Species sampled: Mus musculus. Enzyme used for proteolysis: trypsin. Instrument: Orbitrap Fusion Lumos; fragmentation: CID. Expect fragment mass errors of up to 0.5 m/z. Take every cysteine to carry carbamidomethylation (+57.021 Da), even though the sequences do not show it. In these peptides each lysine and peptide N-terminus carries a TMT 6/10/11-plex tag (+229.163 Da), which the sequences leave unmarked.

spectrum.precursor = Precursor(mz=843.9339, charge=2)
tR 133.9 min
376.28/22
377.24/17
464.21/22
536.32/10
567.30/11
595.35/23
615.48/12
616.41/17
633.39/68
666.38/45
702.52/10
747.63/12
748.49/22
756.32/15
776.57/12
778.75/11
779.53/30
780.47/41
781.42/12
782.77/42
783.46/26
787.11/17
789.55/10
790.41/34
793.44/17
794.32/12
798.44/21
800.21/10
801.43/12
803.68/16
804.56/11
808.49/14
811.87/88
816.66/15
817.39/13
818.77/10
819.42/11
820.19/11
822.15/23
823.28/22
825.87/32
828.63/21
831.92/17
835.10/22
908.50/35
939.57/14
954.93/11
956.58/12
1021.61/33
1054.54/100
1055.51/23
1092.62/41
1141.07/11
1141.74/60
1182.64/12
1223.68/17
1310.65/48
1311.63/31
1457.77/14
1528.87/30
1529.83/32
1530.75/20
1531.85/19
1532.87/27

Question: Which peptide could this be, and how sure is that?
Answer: FSMALCDQEK
Certainty: very high
Also possible: nothing close

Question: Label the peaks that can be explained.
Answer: 376.28 is y1 | 633.39 is y3 | 748.49 is y4 | 908.50 is y5 | 1021.61 is y6 | 1092.62 is y7 | 1223.68 is y8 | 1310.65 is y9 | 377.24 is b1 | 464.21 is b2 | 595.35 is b3 | 666.38 is b4 | 779.53 is b5 | 939.57 is b6 | 1054.54 is b7 | 1182.64 is b8 | 615.48 is y3-H2O | 616.41 is y3-NH3 | 567.30 is a3 | 835.10 is precursor-H2O++ | 1055.51 is b7 13C

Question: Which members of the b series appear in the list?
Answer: b1, b2, b3, b4, b5, b6, b7 and b8.

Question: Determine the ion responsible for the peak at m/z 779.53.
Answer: The ion at m/z 779.53 is b5, corresponding to the first 5 residues (FSMAL), charge 1+.